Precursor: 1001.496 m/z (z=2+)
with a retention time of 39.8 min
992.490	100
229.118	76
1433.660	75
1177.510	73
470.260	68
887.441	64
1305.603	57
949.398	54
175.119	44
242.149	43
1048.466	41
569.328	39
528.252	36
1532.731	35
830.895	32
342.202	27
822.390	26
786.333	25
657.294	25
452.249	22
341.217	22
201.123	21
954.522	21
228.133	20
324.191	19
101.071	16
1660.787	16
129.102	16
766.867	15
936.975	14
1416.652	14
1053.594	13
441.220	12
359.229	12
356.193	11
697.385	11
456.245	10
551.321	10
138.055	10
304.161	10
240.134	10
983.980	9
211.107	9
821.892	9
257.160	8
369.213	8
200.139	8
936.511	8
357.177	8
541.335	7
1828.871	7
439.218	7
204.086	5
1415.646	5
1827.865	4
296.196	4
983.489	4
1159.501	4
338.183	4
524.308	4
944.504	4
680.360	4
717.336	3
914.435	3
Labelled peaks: 101.071 -> Imm-Q, 175.119 -> y1, 200.139 -> internal-QV-CO, 201.123 -> a2, 211.107 -> b2-H2O, 228.133 -> internal-QV, 229.118 -> b2, 242.149 -> internal-IQ, 257.160 -> internal-QK, 304.161 -> y2, 324.191 -> b3-H2O, 341.217 -> internal-VIQ, 342.202 -> b3, 356.193 -> internal-QVQ, 441.220 -> y3, 452.249 -> b4-H2O, 470.260 -> b4, 528.252 -> y4, 541.335 -> a5, 551.321 -> b5-H2O, 569.328 -> b5, 657.294 -> y5, 680.360 -> b6-NH3, 697.385 -> b6, 717.336 -> y11++, 766.867 -> y12++, 786.333 -> y6, 821.892 -> y13-H2O++, 822.390 -> y13-NH3++, 830.895 -> y13++, 887.441 -> y14++, 914.435 -> b15++, 936.511 -> b8-H2O, 936.975 -> y15++, 949.398 -> y7, 954.522 -> b8, 992.490 -> precursor-H2O++, 1048.466 -> y8, 1053.594 -> b9, 1159.501 -> y9-H2O, 1177.510 -> y9, 1305.603 -> y10, 1415.646 -> y11-H2O, 1433.660 -> y11, 1532.731 -> y12, 1660.787 -> y13, 1827.865 -> b15, 1828.871 -> b15 13C
Rank 1: EVIQVQKEVYEESHER 0.99
Mods: none
Formula: C86H136N24O31
Calculated monoisotopic mass: 2000.9803 Da
Matched intensity: 91%
Bonds covered: 15 of 15
From protein: Titin (TTN, Q8WZ42)
Taxon: Homo sapiens

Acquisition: Taxonomy: Homo sapiens. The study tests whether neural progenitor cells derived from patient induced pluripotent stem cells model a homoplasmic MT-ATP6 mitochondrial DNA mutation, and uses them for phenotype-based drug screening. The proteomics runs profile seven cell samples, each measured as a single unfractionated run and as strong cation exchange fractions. The sample: method: strong cation exchange fractionation; extract: strong cation exchange peptide fraction; fraction: SCX fraction 5. The digesting enzyme was trypsin. The method of fragmentation was HCD.